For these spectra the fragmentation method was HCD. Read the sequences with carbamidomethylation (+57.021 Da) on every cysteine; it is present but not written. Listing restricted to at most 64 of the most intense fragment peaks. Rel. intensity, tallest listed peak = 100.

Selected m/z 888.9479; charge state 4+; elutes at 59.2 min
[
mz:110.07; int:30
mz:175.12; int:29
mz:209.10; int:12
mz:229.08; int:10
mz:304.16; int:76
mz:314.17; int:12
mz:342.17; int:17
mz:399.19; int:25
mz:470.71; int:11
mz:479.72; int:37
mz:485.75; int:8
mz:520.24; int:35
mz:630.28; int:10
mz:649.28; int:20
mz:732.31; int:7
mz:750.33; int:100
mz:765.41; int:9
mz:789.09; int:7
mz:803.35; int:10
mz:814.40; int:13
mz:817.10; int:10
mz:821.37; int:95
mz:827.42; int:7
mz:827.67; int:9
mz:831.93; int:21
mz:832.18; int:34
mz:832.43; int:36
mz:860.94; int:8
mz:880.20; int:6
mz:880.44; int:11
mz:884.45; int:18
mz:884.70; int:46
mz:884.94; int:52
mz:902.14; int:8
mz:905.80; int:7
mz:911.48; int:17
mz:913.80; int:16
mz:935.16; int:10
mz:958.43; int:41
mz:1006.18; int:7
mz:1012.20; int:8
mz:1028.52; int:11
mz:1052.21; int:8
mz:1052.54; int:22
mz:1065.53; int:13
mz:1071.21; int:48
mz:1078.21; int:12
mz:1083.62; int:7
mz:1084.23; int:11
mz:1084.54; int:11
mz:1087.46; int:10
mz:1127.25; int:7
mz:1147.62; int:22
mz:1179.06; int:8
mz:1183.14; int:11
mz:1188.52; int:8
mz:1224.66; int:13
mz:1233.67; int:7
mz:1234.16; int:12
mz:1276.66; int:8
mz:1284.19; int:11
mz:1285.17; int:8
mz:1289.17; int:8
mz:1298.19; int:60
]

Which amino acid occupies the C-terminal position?
It is arginine (R).

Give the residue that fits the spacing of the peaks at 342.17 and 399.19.
Peak-to-peak difference 57.02; matches glycine (G), residue mass 57.02.

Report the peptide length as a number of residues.
Number of residues: 31.

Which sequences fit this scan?
(+42.01)-ADLGATKDRIISEINRLQQEATEHATESEER (99%)

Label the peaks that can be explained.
{"110.07": "imm(H)", "175.12": "y1", "209.10": "int. HA", "229.08": "b2", "304.16": "y2", "314.17": "a3", "342.17": "b3", "399.19": "b4", "470.71": "y8-H2O++", "479.72": "y8++", "485.75": "b9++", "520.24": "y4", "630.28": "y11++", "649.28": "y5", "750.33": "y6", "765.41": "b20+++", "789.09": "b21+++", "803.35": "y7-H2O", "814.40": "b8", "821.37": "y7", "831.93": "y29++++", "832.18": "y29++++ 13C", "832.43": "y29++++ 13C2", "884.45": "p-H2O++++", "884.70": "p-NH3++++", "884.94": "p-NH3++++ 13C", "911.48": "b24+++", "913.80": "y23+++", "935.16": "b25+++", "958.43": "y8", "1028.52": "y26+++", "1071.21": "y28+++", "1087.46": "y9", "1147.62": "b20++", "1179.06": "y20++", "1183.14": "b21++", "1188.52": "y10", "1224.66": "b22-H2O++", "1233.67": "b22++", "1234.16": "b22++ 13C", "1289.17": "b23-H2O++", "1298.19": "b23++"}